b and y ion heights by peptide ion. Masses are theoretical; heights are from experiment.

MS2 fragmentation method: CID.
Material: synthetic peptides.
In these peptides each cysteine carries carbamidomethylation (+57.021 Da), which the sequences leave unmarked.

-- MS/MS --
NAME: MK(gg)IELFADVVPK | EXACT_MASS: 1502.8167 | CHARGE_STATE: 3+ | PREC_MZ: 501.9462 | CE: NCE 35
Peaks
- 147.113 (1) y1
- 244.166 (26) y2
- 279.168 (1) y5^2
- 308.660 (2) b4^2
- 314.687 (24) y6^2
- 343.234 (18) y3
- 365.202 (19) b5^2
- 374.186 (6) b2
- 388.221 (55) y7^2
- 438.736 (88) b6^2
- 442.302 (18) y4
- 444.763 (19) y8^2
- 474.255 (58) b7^2
- 487.270 (11) b3
- 531.768 (19) b8^2
- 557.329 (74) y5
- 565.826 (6) y10^2
- 581.302 (32) b9^2
- 616.312 (21) b4
- 628.366 (100) y6
- 630.836 (33) b10^2
- 679.363 (2) b11^2
- 686.895 (5) y11^2
- 729.396 (47) b5
- 775.435 (23) y7
- 876.465 (12) b6
- 888.519 (2) y8
- 1062.529 (2) b8

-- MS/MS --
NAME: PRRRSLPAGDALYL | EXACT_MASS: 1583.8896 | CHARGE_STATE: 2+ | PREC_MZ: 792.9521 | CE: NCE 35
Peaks
- 254.161 (3) b2
- 295.165 (1) y2
- 410.262 (10) b3
- 467.788 (3) b8^2
- 479.286 (4) y4
- 496.299 (11) b9^2
- 553.812 (100) b10^2
- 566.363 (13) b4
- 588.325 (1) y11^2
- 589.331 (4) b11^2
- 594.313 (5) y5
- 645.873 (5) b12^2
- 653.395 (2) b5
- 666.375 (6) y12^2
- 722.372 (2) y7
- 727.405 (58) b13^2
- 744.426 (19) y13^2
- 766.479 (12) b6
- 819.425 (11) y8
- 932.509 (6) y9
- 1019.541 (4) y10
- 1175.642 (11) y11
- 1331.743 (6) y12

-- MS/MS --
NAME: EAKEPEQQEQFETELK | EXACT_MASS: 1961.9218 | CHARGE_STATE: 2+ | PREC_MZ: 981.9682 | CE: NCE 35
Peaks
- 329.182 (4) b3
- 389.239 (1) y3
- 458.225 (19) b4
- 490.287 (11) y4
- 619.330 (6) y5
- 684.320 (4) b6
- 753.360 (11) y12^2
- 766.398 (10) y6
- 812.378 (2) b7
- 817.881 (2) y13^2
- 852.373 (3) b14^2
- 881.928 (26) y14^2
- 894.457 (9) y7
- 908.915 (4) b15^2
- 917.447 (14) y15^2
- 940.437 (4) b8
- 1023.499 (12) y8
- 1069.480 (4) b9
- 1151.558 (13) y9
- 1197.538 (2) b10
- 1279.616 (10) y10
- 1344.607 (2) b11
- 1408.659 (3) y11
- 1473.649 (5) b12
- 1505.712 (100) y12
- 1574.697 (2) b13
- 1634.754 (13) y13
- 1703.740 (5) b14
- 1816.824 (2) b15

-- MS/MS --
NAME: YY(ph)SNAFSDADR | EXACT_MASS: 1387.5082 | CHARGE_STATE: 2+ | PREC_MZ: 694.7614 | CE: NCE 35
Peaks
- 290.146 (4) y2
- 355.659 (1) y6^2
- 361.183 (17) y3
- 391.177 (3) y7^2
- 407.100 (57) b2
- 476.210 (24) y4
- 494.132 (17) b3
- 563.242 (84) y5
- 608.175 (15) b4
- 613.230 (2) y10^2
- 679.212 (48) b5
- 710.310 (100) y6
- 781.348 (39) y7
- 826.281 (21) b6
- 895.390 (29) y8
- 913.313 (3) b7
- 982.422 (98) y9
- 1028.340 (6) b8
- 1099.377 (3) b9
- 1214.404 (8) b10
- 1225.452 (7) y10

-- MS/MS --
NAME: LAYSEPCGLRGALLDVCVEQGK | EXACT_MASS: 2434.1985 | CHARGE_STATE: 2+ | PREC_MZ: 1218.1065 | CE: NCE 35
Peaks
- 461.235 (9) y4
- 560.304 (7) y5
- 564.266 (2) b5
- 602.793 (2) b11^2
- 616.321 (1) y11^2
- 694.853 (1) b13^2
- 720.334 (21) y6
- 807.935 (1) y15^2
- 808.909 (3) b15^2
- 819.403 (65) y7
- 821.350 (5) b7
- 858.443 (1) b16^2
- 878.371 (1) b8
- 934.430 (22) y8
- 936.477 (100) y17^2
- 938.458 (10) b17^2
- 991.455 (5) b9
- 1000.998 (8) y18^2
- 1044.514 (22) y19^2
- 1047.514 (14) y9
- 1052.514 (2) b19^2
- 1116.543 (5) b20^2
- 1126.046 (31) y20^2
- 1145.054 (7) b21^2
- 1147.556 (15) b10
- 1160.598 (11) y10
- 1161.564 (15) y21^2
- 1204.578 (3) b11
- 1231.635 (2) y11
- 1275.615 (13) b12
- 1288.657 (13) y12
- 1388.699 (20) b13
- 1444.758 (8) y13
- 1501.783 (32) b14
- 1557.842 (3) y14
- 1614.863 (6) y15
- 1616.810 (88) b15
- 1715.879 (30) b16
- 1774.894 (1) y16
- 1871.947 (14) y17
- 1875.909 (7) b17
- 1974.978 (14) b18

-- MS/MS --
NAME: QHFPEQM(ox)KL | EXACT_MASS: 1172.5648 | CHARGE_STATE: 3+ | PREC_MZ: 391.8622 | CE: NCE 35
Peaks
- 132.102 (12) y1
- 255.627 (6) b4^2
- 260.197 (12) y2
- 266.125 (12) b2
- 268.149 (38) y4^2
- 320.148 (100) b5^2
- 381.197 (31) y6^2
- 384.177 (38) b6^2
- 407.232 (62) y3
- 413.193 (31) b3
- 454.731 (25) y7^2
- 521.742 (75) b8^2
- 535.291 (94) y4
- 639.289 (12) b5
- 664.333 (6) y5

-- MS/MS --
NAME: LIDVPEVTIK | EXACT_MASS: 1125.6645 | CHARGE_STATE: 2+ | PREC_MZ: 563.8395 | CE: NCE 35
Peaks
- 227.175 (20) b2
- 342.202 (17) b3
- 361.245 (2) y3
- 441.271 (34) b4
- 507.298 (1) y9^2
- 686.408 (84) y6
- 766.435 (2) b7
- 785.477 (10) y7
- 900.504 (100) y8
- 980.566 (1) b9
- 1013.588 (1) y9

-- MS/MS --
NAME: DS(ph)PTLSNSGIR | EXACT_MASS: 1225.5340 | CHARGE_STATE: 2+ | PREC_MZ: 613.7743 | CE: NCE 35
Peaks
- 175.119 (6) y1
- 283.033 (9) b2
- 288.203 (19) y2
- 345.224 (42) y3
- 424.235 (1) y8^2
- 432.257 (11) y4
- 472.762 (62) y9^2
- 481.133 (4) b4
- 546.299 (23) y5
- 556.261 (100) y10^2
- 594.217 (12) b5
- 633.331 (100) y6
- 681.249 (3) b6
- 746.416 (18) y7
- 795.292 (3) b7
- 847.463 (4) y8
- 944.516 (13) y9
- 1052.430 (7) b10

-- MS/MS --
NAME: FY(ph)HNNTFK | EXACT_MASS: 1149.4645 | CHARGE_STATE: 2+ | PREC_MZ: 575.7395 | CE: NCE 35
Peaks
- 294.181 (21) y2
- 380.690 (53) y6^2
- 391.105 (56) b2
- 395.229 (14) y3
- 429.153 (3) b6^2
- 502.205 (37) y7^2
- 502.687 (8) b7^2
- 509.272 (21) y4
- 528.164 (32) b3
- 623.315 (42) y5
- 642.207 (18) b4
- 756.250 (15) b5
- 760.374 (100) y6
- 857.298 (21) b6
- 1003.403 (5) y7
- 1004.366 (43) b7

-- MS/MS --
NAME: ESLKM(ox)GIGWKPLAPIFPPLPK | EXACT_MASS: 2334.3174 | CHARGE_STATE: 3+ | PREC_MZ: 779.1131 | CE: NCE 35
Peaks
- 244.166 (5) y2
- 357.250 (3) y3
- 388.205 (2) b7^2
- 416.715 (1) b8^2
- 454.302 (11) y4
- 458.261 (3) b4
- 490.302 (6) y9^2
- 509.755 (3) b9^2
- 546.844 (2) y10^2
- 551.355 (23) y5
- 573.802 (4) b10^2
- 595.371 (39) y11^2
- 605.296 (4) b5
- 622.329 (4) b11^2
- 659.418 (18) y12^2
- 662.318 (4) b6
- 678.871 (5) b12^2
- 698.424 (13) y6
- 714.389 (21) b13^2
- 752.458 (63) y13^2
- 762.916 (6) b14^2
- 811.508 (5) y7
- 819.458 (5) b15^2
- 832.423 (4) b8
- 837.511 (3) y15^2
- 866.021 (6) y16^2
- 892.992 (14) b16^2
- 908.560 (100) y8
- 939.539 (21) y17^2
- 941.518 (4) b17^2
- 979.598 (37) y9
- 990.045 (4) b18^2
- 1003.587 (8) y18^2
- 1018.503 (23) b9
- 1046.587 (23) b19^2
- 1060.129 (2) y19^2
- 1092.682 (6) y10
- 1095.113 (3) b20^2
- 1103.645 (4) y20^2
- 1146.598 (17) b10
- 1189.734 (69) y11
- 1317.829 (2) y12
- 1356.734 (1) b12
- 1427.771 (3) b13